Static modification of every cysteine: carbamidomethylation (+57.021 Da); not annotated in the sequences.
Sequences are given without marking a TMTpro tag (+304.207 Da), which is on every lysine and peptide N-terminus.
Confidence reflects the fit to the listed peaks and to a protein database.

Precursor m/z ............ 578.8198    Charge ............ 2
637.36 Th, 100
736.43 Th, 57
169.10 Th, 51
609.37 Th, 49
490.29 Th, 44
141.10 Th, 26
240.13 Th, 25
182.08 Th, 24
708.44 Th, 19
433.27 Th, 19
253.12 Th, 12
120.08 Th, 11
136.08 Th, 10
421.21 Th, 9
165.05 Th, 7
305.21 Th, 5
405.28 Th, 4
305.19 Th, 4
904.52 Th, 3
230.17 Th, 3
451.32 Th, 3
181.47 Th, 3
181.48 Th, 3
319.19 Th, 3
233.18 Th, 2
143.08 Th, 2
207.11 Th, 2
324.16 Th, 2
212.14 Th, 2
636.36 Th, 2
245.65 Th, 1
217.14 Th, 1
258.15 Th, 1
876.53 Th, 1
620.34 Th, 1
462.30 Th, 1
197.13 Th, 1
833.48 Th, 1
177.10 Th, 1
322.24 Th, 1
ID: QGFVPAAY (99%)
Calculated monoisotopic mass: 1155.6249 Da
Precursor mass error: +0.1 ppm
Intensity explained: 93%
Bonds covered: 7 of 7
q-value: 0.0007
Neutral mass: 1155.625 Da
What each peak is: 637.36 is b3+; 736.43 is b4+; 169.10 is PA internal; 609.37 is a3+; 490.29 is b2+; 141.10 is PA-CO internal; 240.13 is PAA internal; 182.08 is y1+; 708.44 is a4+; 433.27 is b1+; 253.12 is y2+; 120.08 is Imm-F; 136.08 is Imm-Y; 421.21 is y4+; 305.21 is intact tag; 405.28 is a1+; 904.52 is b6+; 143.08 is AA internal; 324.16 is y3+; 876.53 is a6+; 620.34 is b3-NH3+; 462.30 is a2+; 197.13 is VP internal; 833.48 is b5+

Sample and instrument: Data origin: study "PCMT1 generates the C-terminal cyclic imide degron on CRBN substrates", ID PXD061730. Species listed for the study: Homo sapiens and Mus musculus. The sample: run type: fraction series; material: hippocampus; tmt channels: wild type and Crbn knockout mice (4 each); fraction: 10. The digesting enzyme was trypsin. Fragmentation by HCD; spectra measured on Orbitrap Eclipse.